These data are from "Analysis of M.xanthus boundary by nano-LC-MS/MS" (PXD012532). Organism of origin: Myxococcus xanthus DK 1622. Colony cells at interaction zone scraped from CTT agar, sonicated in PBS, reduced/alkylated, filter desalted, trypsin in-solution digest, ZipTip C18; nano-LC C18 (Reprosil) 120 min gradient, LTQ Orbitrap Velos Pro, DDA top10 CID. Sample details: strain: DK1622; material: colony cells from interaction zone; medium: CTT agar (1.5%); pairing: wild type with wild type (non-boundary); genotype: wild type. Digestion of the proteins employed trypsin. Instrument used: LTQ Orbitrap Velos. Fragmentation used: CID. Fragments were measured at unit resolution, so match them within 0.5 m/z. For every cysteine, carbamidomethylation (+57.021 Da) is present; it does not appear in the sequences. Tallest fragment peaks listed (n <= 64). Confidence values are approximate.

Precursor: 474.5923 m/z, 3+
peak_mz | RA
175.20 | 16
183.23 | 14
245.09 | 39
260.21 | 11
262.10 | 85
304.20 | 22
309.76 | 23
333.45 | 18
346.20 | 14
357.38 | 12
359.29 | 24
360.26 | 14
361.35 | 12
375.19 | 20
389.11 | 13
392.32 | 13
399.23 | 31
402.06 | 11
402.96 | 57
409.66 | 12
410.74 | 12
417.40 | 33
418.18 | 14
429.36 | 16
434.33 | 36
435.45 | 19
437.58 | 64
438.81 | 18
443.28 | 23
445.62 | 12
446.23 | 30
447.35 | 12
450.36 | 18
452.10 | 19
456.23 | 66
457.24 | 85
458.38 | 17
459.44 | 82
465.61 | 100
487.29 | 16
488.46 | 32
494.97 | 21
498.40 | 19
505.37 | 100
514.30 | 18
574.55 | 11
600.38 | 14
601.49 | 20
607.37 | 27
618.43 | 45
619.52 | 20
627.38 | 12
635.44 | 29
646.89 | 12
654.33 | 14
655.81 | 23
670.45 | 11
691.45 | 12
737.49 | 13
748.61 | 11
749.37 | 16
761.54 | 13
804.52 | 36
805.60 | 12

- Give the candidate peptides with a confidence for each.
  FREEELLATVSK
P(correct): 99%

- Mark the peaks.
  505.37 [y5+], 459.44 [b7++], 402.96 [b6++], 618.43 [y6+], 804.52 [b6+], 434.33 [y4+], 309.76 [y6++], 304.20 [b2+], 494.97 [b8++], 619.52 [y6+ isotope], 346.20 [b5++], 805.60 [b6+ isotope], 691.45 [b5+]

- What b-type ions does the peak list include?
  b2, b5, b6, b7 and b8.

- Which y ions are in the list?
  y4, y5 and y6.

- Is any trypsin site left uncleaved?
  1, on the C-terminal side of R2.

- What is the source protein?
  acyl-CoA oxidase (MXAN_6432, Q1CYG7), residues 521 to 532.